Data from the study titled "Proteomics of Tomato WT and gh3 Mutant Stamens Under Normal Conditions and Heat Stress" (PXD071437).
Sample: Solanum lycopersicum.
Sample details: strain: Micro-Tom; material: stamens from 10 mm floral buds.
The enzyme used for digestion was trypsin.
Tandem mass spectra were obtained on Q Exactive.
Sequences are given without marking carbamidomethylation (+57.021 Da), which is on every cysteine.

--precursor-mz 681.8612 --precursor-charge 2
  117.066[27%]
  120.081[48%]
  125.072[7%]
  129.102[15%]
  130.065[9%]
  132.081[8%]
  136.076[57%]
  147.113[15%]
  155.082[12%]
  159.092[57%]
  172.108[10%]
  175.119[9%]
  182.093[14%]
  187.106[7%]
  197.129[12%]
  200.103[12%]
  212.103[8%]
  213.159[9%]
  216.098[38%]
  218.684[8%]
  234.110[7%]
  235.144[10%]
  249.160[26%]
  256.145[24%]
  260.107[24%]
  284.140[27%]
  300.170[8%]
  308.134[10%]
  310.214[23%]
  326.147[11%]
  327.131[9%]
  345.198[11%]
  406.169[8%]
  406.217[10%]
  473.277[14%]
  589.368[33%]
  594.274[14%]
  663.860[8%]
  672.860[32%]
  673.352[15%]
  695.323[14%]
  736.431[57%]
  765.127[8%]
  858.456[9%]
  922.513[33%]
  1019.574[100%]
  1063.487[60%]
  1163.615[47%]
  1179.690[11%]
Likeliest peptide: QAGSPWFSILTR
Confidence: secure
Alternatives: -
Theoretical neutral mass: 1361.7092 Da; Matched intensity: 55%; Organism: Solanum lycopersicum; Observed mass: 1361.708 Da; Residues whose order the peaks leave open: Q1-A2, G3-S4, S8-T11
Peak identities:
mz,ion
120.08,Imm-F
159.09,Imm-W
172.11,a2
175.12,y1
182.09,b2-18
200.10,b2
216.10,AGS internal
256.15,PW-28 internal
284.14,PW internal
326.15,b4-18
327.13,b4-17
589.37,y5
672.86,parent-18^2
673.35,parent-17^2
736.43,y6
922.51,y7
1019.57,y8
1163.62,y10